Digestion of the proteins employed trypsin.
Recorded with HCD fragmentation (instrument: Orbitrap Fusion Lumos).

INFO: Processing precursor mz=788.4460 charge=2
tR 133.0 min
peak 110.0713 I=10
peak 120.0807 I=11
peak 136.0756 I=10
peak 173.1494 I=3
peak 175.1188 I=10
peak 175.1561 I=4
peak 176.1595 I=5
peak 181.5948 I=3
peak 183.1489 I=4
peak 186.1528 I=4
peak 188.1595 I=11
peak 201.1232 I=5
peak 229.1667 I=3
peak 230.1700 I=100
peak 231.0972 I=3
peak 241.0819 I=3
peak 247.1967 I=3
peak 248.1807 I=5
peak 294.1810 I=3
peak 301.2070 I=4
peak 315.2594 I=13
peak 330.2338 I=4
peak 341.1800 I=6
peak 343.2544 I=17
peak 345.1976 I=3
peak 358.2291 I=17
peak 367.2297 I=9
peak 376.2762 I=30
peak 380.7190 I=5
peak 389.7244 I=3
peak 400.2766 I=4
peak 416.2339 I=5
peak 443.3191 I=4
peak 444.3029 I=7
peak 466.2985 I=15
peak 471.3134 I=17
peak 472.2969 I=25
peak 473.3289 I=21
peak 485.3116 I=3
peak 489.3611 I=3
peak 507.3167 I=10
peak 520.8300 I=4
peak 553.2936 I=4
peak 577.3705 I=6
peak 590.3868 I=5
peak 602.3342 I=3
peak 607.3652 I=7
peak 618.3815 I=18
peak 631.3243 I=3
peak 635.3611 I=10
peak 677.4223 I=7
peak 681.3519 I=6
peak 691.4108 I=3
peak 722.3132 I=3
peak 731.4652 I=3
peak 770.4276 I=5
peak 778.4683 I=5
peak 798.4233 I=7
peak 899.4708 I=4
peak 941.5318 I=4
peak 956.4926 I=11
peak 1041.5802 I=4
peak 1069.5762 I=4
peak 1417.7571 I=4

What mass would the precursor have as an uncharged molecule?
Neutral mass: 1574.877 Da; formula: (m/z − 1.00728) × 2.

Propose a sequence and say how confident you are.
(+229.16)-LEYYTGIMK(+229.16) (near certain, 99%)

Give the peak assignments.
136.08 imm. Y, 230.17 whole tag, 315.26 a(1), 343.25 b(1), 376.28 y(1), 444.30 a(2), 472.30 b(2), 507.32 y(2), 607.37 a(3), 635.36 b(3), 677.42 y(4), 770.43 a(4), 778.47 y(5), 798.42 b(4), 899.47 b(5), 941.53 y(6), 956.49 b(6), 1041.58 a(7), 1069.58 b(7)

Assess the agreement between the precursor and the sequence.
The theoretical m/z is 788.4465, which gives an error of -0.6 ppm.